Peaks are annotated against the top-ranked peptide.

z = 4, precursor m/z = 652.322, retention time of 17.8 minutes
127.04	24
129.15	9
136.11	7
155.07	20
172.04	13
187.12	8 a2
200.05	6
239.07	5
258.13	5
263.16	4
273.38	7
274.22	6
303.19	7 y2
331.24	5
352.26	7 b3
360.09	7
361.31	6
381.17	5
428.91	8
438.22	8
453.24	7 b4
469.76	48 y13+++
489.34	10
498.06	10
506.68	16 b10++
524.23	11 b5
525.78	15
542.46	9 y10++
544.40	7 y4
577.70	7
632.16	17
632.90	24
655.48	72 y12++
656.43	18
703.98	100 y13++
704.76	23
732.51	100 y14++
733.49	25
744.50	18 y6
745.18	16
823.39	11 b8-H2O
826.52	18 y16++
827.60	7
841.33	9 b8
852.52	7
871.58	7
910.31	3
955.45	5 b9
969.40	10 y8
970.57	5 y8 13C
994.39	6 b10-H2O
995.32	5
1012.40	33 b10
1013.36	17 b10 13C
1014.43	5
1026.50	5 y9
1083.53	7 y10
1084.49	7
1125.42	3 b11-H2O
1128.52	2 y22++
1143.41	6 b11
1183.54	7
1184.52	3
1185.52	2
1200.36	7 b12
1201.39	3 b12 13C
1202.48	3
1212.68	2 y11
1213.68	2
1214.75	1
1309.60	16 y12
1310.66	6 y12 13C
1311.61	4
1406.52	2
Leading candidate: TIHTASETNGMGPPEGGPQEAQLRK (confidence 0.99)
PTMs: none
Taxon: Homo sapiens

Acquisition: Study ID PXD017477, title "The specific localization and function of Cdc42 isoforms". The sample was taken from Homo sapiens. Sample details: strain: HEK; material: cell lysate; extract: GFP-Trap immunoprecipitation, on-bead trypsin/LysC digest; time: 2 days after transfection. The protein sample was treated with trypsin for digestion. Tandem mass spectra were obtained on Orbitrap Fusion by means of HCD fragmentation. Fragments were measured at unit resolution, so match them within 0.5 m/z.